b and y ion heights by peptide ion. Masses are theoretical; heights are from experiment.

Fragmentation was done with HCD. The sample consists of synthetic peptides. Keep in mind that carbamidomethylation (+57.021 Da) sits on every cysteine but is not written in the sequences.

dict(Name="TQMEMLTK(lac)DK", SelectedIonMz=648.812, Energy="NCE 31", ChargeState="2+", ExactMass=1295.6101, peakList=[(147.113, 46, "y1"), (230.114, 100, "b2"), (262.140, 15, "y2"), (361.154, 9, "b3"), (462.256, 20, "y3"), (490.197, 5, "b4"), (534.259, 5, "y8²⁺"), (563.304, 36, "y4"), (621.237, 7, "b5"), (676.388, 22, "y5"), (807.428, 38, "y6"), (936.471, 45, "y7"), (1067.511, 65, "y8"), (1195.570, 1, "y9")])

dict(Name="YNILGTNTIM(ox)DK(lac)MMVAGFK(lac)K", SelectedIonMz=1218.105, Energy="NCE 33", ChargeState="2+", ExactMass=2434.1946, peakList=[(147.113, 12, "y1"), (278.114, 100, "b2"), (347.229, 23, "y2"), (391.198, 32, "b3"), (551.319, 18, "y4"), (622.356, 27, "y5"), (721.424, 13, "y6"), (852.465, 10, "y7"), (983.505, 5, "y8"), (1183.621, 11, "y9"), (1298.648, 6, "y10"), (1445.684, 4, "y11")])

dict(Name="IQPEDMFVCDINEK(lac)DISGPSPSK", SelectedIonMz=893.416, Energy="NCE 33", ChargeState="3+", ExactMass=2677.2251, peakList=[(147.113, 100, "y1"), (242.150, 44, "b2"), (331.198, 71, "y3"), (572.304, 56, "y6"), (659.336, 75, "y7"), (861.381, 41, "b7"), (887.447, 69, "y9"), (1087.563, 48, "y10"), (1216.606, 71, "y11"), (1330.649, 71, "y12")])

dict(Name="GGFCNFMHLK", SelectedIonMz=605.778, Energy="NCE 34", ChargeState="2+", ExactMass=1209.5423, peakList=[(115.050, 3, "b2"), (147.113, 55, "y1"), (260.197, 43, "y2"), (262.119, 32, "b3"), (338.186, 2, "y5²⁺"), (397.256, 72, "y3"), (422.149, 30, "b4"), (475.223, 25, "y7²⁺"), (528.296, 43, "y4"), (548.757, 13, "y8²⁺"), (577.268, 3, "y9²⁺"), (675.365, 46, "y5"), (683.261, 3, "b6"), (789.408, 85, "y6"), (814.301, 4, "b7"), (949.438, 100, "y7"), (951.360, 11, "b8"), (1064.444, 5, "b9"), (1096.507, 5, "y8")])

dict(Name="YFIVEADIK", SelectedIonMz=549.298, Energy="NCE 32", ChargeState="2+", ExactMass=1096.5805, peakList=[(147.113, 49, "y1"), (260.197, 47, "y2"), (288.155, 1, "y5²⁺"), (311.139, 88, "b2"), (375.224, 8, "y3"), (394.232, 1, "y7²⁺"), (424.223, 4, "b3"), (446.261, 13, "y4"), (523.292, 4, "b4"), (575.304, 36, "y5"), (674.372, 77, "y6"), (723.371, 4, "b6"), (787.456, 100, "y7"), (934.524, 22, "y8"), (951.482, 1, "b8")])

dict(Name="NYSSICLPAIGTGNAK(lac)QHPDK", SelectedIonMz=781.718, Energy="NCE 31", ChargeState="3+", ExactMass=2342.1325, peakList=[(147.113, 44, "y1"), (278.114, 100, "b2"), (359.193, 37, "y3"), (365.146, 20, "b3"), (448.235, 2, "y7²⁺"), (496.251, 7, "y4"), (533.767, 4, "y9²⁺"), (584.291, 35, "y10²⁺"), (612.802, 12, "y11²⁺"), (624.310, 37, "y5"), (669.344, 16, "y12²⁺"), (704.863, 7, "y13²⁺"), (753.389, 60, "y14²⁺"), (809.931, 9, "y15²⁺"), (824.426, 16, "y6"), (895.463, 19, "y7"), (1009.506, 1, "y8"), (1066.528, 38, "y9"), (1167.575, 7, "y10"), (1176.572, 17, "b11"), (1224.597, 68, "y11"), (1337.681, 10, "y12"), (1408.718, 8, "y13"), (1505.771, 37, "y14"), (1618.855, 5, "y15")])

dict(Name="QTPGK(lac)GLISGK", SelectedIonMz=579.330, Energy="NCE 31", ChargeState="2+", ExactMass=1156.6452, peakList=[(147.113, 18, "y1"), (204.134, 18, "y2"), (230.114, 27, "b2"), (291.166, 31, "y3"), (327.166, 2, "b3"), (384.188, 2, "b4"), (387.740, 1, "y7²⁺"), (404.250, 14, "y4"), (464.777, 100, "y9²⁺"), (515.301, 7, "y10²⁺"), (517.334, 7, "y5"), (574.356, 25, "y6"), (584.304, 1, "b5"), (754.409, 1, "b7"), (774.472, 3, "y7"), (831.493, 12, "y8"), (928.546, 85, "y9"), (1011.547, 1, "b10"), (1029.594, 2, "y10")])

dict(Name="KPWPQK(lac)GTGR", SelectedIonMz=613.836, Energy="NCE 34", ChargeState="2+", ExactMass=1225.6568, peakList=[(175.119, 6, "y1"), (226.155, 16, "b2"), (232.140, 1, "y2"), (333.188, 1, "y3"), (390.210, 4, "y4"), (408.222, 17, "y7²⁺"), (412.234, 17, "b3"), (501.262, 8, "y8²⁺"), (549.788, 9, "y9²⁺"), (590.326, 4, "y5"), (718.384, 5, "y6"), (815.437, 100, "y7"), (1001.516, 29, "y8"), (1098.569, 35, "y9")])

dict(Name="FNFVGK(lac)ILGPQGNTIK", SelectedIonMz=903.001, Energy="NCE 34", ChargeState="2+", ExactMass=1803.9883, peakList=[(147.113, 9, "y1"), (260.197, 4, "y2"), (262.119, 100, "b2"), (361.245, 5, "y3"), (409.187, 52, "b3"), (475.287, 5, "y4"), (508.255, 5, "b4"), (532.309, 15, "y5"), (565.277, 4, "b5"), (660.367, 3, "y6"), (757.420, 35, "y7"), (765.393, 6, "b6"), (814.442, 86, "y8"), (878.477, 4, "b7"), (927.526, 62, "y9"), (1040.610, 28, "y10"), (1240.726, 7, "y11"), (1297.747, 45, "y12"), (1396.816, 8, "y13"), (1543.884, 3, "y14")])

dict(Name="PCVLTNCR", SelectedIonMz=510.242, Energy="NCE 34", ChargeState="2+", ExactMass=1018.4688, peakList=[(175.119, 33, "y1"), (258.091, 69, "b2"), (357.159, 18, "b3"), (449.193, 11, "y3"), (470.243, 3, "b4"), (550.240, 46, "y4"), (663.324, 76, "y5"), (762.393, 100, "y6"), (922.423, 88, "y7")])

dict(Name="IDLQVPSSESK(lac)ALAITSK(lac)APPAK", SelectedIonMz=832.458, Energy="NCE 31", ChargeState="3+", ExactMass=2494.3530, peakList=[(147.113, 37, "y1"), (218.150, 5, "y2"), (242.150, 10, "y5²⁺"), (315.203, 15, "y3"), (342.202, 10, "b3"), (342.208, 10, "y6²⁺"), (412.255, 100, "y4"), (436.248, 2, "y8²⁺"), (470.261, 25, "b4"), (483.293, 13, "y5"), (528.308, 58, "y10²⁺"), (569.329, 35, "b5"), (584.850, 6, "y11²⁺"), (683.409, 4, "y6"), (840.446, 4, "b8"), (871.488, 13, "y8"), (915.496, 4, "y17²⁺"), (964.023, 5, "y18²⁺"), (984.572, 4, "y9"), (1013.557, 14, "y19²⁺"), (1055.609, 16, "y10"), (1077.586, 15, "y20²⁺"), (1139.612, 7, "b21²⁺"), (1168.694, 57, "y11"), (1239.731, 36, "y12"), (1256.637, 1, "b11")])

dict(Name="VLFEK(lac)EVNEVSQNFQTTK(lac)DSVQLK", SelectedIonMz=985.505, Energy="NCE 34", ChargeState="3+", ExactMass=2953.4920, peakList=[(147.113, 42, "y1"), (213.160, 61, "b2"), (244.166, 44, "y4²⁺"), (260.197, 29, "y2"), (360.228, 15, "b3"), (388.255, 49, "y3"), (445.253, 7, "y7²⁺"), (459.253, 10, "b7²⁺"), (487.324, 19, "y4"), (489.271, 17, "b4"), (574.356, 57, "y5"), (580.795, 17, "b9²⁺"), (689.383, 96, "y6"), (689.387, 96, "b5"), (818.429, 59, "b6"), (889.499, 51, "y7"), (917.498, 39, "b7"), (990.547, 59, "y8"), (1031.541, 12, "b8"), (1091.594, 100, "y9"), (1160.583, 64, "b9"), (1219.653, 43, "y10"), (1366.721, 32, "y11"), (1480.764, 19, "y12"), (1695.855, 10, "y14")])

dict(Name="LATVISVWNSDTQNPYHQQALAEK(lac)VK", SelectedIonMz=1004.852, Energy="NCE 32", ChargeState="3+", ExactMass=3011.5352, peakList=[(147.113, 13, "y1"), (185.128, 24, "b2"), (246.181, 9, "y2"), (286.176, 50, "b3"), (385.245, 41, "b4"), (446.297, 19, "y3"), (498.329, 12, "b5"), (575.340, 9, "y4"), (585.361, 2, "b6"), (612.341, 8, "y10²⁺"), (646.377, 14, "y5"), (684.429, 1, "b7"), (742.399, 9, "y12²⁺"), (759.461, 14, "y6"), (799.420, 5, "y13²⁺"), (830.498, 11, "y7"), (863.450, 2, "y14²⁺"), (870.508, 1, "b8"), (913.973, 19, "y15²⁺"), (958.557, 4, "y8"), (963.971, 2, "b17²⁺"), (984.551, 1, "b9"), (1015.003, 26, "y17²⁺"), (1072.024, 47, "y18²⁺"), (1086.615, 15, "y9"), (1165.064, 100, "y19²⁺"), (1186.610, 1, "b11"), (1214.598, 24, "y20²⁺"), (1223.674, 7, "y10"), (1258.114, 69, "y21²⁺"), (1314.656, 50, "y22²⁺"), (1364.190, 6, "y23²⁺"), (1384.188, 1, "b24²⁺"), (1386.738, 1, "y11"), (1414.714, 5, "y24²⁺"), (1415.717, 8, "b13"), (1483.790, 17, "y12"), (1597.833, 7, "y13"), (1725.892, 3, "y14"), (1941.966, 2, "y16")])

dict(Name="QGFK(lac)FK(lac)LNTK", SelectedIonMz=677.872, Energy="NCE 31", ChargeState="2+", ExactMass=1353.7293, peakList=[(147.113, 85, "y1"), (186.087, 29, "b2"), (248.160, 27, "y2"), (333.156, 57, "b3"), (362.203, 48, "y3"), (475.287, 41, "y4"), (511.798, 11, "y7²⁺"), (585.332, 7, "y8²⁺"), (675.404, 61, "y5"), (680.340, 5, "b5"), (822.472, 100, "y6"), (993.540, 1, "b7"), (1022.588, 23, "y7"), (1107.583, 1, "b8"), (1169.656, 8, "y8"), (1226.678, 6, "y9")])